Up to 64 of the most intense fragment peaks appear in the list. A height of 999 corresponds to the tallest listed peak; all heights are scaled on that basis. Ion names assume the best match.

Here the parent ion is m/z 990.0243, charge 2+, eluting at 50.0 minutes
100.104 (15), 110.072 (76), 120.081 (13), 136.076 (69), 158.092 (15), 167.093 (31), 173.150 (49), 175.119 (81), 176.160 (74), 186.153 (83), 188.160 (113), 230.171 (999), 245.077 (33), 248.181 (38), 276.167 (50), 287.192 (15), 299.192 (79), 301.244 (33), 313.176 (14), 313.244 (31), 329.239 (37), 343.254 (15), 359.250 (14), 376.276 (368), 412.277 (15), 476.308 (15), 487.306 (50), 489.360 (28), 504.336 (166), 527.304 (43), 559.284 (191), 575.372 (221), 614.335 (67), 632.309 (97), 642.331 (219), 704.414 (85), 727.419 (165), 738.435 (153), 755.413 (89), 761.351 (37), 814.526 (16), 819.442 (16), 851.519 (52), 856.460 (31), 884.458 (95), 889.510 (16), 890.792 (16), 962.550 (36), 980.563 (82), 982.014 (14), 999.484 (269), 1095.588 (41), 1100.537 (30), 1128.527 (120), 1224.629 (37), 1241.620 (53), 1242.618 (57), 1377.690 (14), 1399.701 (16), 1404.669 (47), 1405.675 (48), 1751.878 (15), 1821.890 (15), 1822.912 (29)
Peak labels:
| m/z | ion |
|---|---|
| 376.276 | y(1) |
| 504.336 | y(2) |
| 575.372 | y(3) |
| 738.435 | y(4) |
| 851.519 | y(5) |
| 980.563 | y(6) |
| 1095.588 | y(7) |
| 1224.629 | y(8) |
| 299.192 | b(1) |
| 412.277 | b(2) |
| 527.304 | b(3) |
| 642.331 | b(4) |
| 755.413 | b(5) |
| 884.458 | b(6) |
| 999.484 | b(7) |
| 1128.527 | b(8) |
| 1241.620 | b(9) |
| 1404.669 | b(10) |
| 359.250 | y(1)-NH3 |
| 487.306 | y(2)-NH3 |
| 962.550 | y(6)-H2O |
| 614.335 | a(4) |
| 727.419 | a(5) |
| 856.460 | a(6) |
| 1100.537 | a(8) |
| 245.077 | internal ED |
| 136.076 | immonium Y |
| 230.171 | tag ion |
| 1242.618 | b(9) iso1 |
| 1405.675 | b(10) iso1 |
Candidates, best first:
* (tmt)-S(-h2o)IDDLEDELYAQK(tmt) (confidence 80%)
* (tmt)-SID(-h2o)DLEDELYAQK(tmt) (confidence 10%)
Positional isomers that this scan does not fully resolve.
Organism: Mus musculus
Precursor neutral mass: 1978.034 Da

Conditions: This sample is of Mus musculus origin. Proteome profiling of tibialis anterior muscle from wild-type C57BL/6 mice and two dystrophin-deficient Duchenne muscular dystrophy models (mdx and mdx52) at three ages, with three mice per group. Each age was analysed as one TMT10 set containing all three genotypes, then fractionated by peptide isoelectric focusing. Sample conditions: strain: C57BL/6 background; material: tibialis anterior muscle; health: mixed: healthy and Duchenne muscular dystrophy models; multiplexed genotypes: wild type, mdx, mdx52 (3 mice each); fraction: IEF fraction 14. Enzymatic digestion was performed using trypsin. Fragmentation by HCD; spectra measured on Q Exactive.